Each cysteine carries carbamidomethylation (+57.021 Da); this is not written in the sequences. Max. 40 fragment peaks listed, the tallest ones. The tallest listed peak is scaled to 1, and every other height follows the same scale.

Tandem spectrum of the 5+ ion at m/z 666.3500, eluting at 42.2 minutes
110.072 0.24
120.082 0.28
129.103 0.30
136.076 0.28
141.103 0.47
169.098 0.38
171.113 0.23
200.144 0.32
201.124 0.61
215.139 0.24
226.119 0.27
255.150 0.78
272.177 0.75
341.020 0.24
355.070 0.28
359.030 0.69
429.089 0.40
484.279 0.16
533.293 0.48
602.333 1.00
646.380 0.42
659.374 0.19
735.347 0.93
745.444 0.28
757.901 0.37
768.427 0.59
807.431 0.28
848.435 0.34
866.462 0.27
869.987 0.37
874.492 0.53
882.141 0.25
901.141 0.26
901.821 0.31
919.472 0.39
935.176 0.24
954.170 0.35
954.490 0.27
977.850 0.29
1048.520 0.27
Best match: WLPAGTGPQAFSRVQIYHN[Deamidated]PTANSFRVVGR - low; alternatively WLPAGTGPQ[Deamidated]AFSRVQIYHNPTANSFRVVGR - very low; alternatively WLPAGTGPQAFSRVQ[Deamidated]IYHNPTANSFRVVGR - very low
These differ only in where the modification sits.
Identified fragments for the first candidate: y15²⁺ (866.46), y21³⁺ (807.43), y26³⁺ (954.17), y27³⁺ +A (977.85), a2 (272.18), internal PAG (226.12), immonium H (110.07), immonium F (120.08), immonium Y (136.08)

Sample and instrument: This one is from Homo sapiens. Protein digestion was performed with trypsin. Which fragmentation method? HCD.